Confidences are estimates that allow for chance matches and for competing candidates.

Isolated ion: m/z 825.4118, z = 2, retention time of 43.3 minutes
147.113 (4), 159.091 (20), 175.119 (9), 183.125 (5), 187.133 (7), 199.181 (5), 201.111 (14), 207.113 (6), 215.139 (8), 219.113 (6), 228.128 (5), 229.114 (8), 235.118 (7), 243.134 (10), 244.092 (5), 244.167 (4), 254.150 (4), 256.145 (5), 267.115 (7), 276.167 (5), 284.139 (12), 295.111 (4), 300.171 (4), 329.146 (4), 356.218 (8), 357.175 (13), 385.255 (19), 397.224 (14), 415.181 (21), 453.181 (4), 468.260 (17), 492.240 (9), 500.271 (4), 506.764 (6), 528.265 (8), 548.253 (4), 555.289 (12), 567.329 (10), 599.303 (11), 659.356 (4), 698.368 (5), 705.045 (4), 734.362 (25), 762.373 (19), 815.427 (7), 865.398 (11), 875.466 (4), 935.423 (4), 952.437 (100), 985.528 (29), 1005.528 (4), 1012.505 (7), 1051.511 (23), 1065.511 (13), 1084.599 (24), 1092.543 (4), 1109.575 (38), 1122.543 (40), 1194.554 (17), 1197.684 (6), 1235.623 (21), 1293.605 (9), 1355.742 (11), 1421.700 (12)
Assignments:
m/z 952.437: y8+
m/z 1122.543: y10+
m/z 1051.511: y9+
m/z 415.181: b3+
m/z 1235.623: y11+
m/z 159.091: imm(W)
m/z 468.260: int. PWLA
m/z 397.224: int. PWL
m/z 1421.700: y12+
m/z 599.303: b5+
m/z 567.329: int. PWLAV
m/z 175.119: y1+
m/z 492.240: y4+
m/z 528.265: b4+
m/z 698.368: b6+
m/z 276.167: y2+
m/z 500.271: a4+
m/z 935.423: y8-NH3+
Top hit: MPWLAVPFTDSETR, probability 0.90
Modifications: none; Monoisotopic mass: 1648.7919 Da; Mass error: +10.4 ppm; Bond coverage: 8 of 13

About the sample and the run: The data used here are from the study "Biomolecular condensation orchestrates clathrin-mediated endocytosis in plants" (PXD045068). Organism(s): Arabidopsis thaliana. Conditions of this sample: strain: PSB-D; material: cell suspension culture. Digestion protease: trypsin. Spectrometer: Q Exactive.